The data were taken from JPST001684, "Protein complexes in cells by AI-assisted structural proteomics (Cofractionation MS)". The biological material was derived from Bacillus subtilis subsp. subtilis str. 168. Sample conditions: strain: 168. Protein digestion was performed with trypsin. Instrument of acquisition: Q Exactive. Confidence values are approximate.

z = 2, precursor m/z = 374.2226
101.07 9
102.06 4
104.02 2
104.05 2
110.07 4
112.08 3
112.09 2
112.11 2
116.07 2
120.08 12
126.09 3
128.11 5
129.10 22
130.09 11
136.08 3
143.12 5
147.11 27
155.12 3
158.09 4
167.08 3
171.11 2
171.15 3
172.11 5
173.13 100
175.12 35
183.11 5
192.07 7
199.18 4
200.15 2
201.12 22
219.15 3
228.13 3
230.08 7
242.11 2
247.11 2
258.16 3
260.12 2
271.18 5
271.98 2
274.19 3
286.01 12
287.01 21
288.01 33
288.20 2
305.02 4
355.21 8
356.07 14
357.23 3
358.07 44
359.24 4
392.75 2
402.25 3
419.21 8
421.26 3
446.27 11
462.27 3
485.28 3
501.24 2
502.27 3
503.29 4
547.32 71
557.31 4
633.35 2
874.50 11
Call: TVTSAVR(me)
Conf.: doubtful, 25%
Alternatives: another sequence or form - leaning, 75%
Marked peaks:
y2	288.20
y3	359.24
y4	446.27
y5	547.32
b2	201.12
y1-NH3	172.11
y2-NH3	271.18
b2-H2O	183.11
a2	173.13
internal TSA-H2O	242.11
internal TSA	260.12